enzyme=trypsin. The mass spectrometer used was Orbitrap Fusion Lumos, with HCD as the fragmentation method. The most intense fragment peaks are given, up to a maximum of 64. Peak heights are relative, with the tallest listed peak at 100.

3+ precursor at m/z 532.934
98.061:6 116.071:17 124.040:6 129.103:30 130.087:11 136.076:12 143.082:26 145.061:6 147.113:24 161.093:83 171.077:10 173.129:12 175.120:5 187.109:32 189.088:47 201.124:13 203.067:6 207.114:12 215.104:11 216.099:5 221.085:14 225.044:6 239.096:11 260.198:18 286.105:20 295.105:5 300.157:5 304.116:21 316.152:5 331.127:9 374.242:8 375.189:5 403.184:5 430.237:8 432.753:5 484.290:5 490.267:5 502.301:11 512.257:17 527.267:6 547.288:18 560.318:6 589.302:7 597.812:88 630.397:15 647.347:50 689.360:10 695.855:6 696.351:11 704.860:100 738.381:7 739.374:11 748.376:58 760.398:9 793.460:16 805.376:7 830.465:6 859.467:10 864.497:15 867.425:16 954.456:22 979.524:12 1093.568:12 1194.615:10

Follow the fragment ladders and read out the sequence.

Neutral precursor mass: 1595.780 Da, from m/z 532.934 at charge 3+.

y series, read from the C-terminus, starting from water plus a proton (19.018):
y1 147.113: +128.095 = K
y2 260.198: +113.085 = L/I
y3 374.242: +114.044 = N
y4 502.301: +128.059 = Q
y5 630.397: +128.096 = K
y6 793.460: +163.063 = Y
y7 864.497: +71.037 = A
y8 979.524: +115.027 = D
y9 1093.568: +114.044 = N
y10 1194.615: +101.047 = T
The gap from the last y ion to the whole peptide (MH+) is 402.17, which corresponds to a gap that this step does not resolve

Beginning at a proton (1.007), read the b ions from the N-terminus:
b2 189.088: +188.081 = maybe G + M, or S + T; order not shown
b3 304.116: +115.028 = D
b4 403.184: +99.068 = V

That gives (188.081 Da)DVTNDAYKQNLK; these steps do not settle the rest. Any L could be I.

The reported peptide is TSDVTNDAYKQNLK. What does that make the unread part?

The gap of 188.081 is TS, calculated 188.080.
Whole peptide: calculated 1595.779 Da, measured 1595.780.

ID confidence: 0.99
Peak assignments:
y12^2 704.860
y10^2 597.812
a2 161.093
y13^2 748.376
y11^2 647.347
b2 189.088
internal-DV-28 187.109
y1-18 129.103
y1 147.113
b3 304.116
b3-18 286.105
y2 260.198
y9^2 547.288
y6 793.460
y7 864.497
y5 630.397
internal-VT 201.124
Imm-Y 136.076
y9 1093.568
y8 979.524
internal-VT-28 173.129
y4 502.301
y13-18^2 739.374
y1-17 130.087
internal-DV 215.104
y12-17^2 696.351
b2-18 171.077
y10 1194.615
internal-TND 331.127
y3 374.242
y10-17^2 589.302
internal-SD 203.067
y12-18^2 695.855
internal-TN 216.099
internal-DVT 316.152
y4-18 484.290
b4 403.184
y7^2 432.753
y8^2 490.267
a4 375.189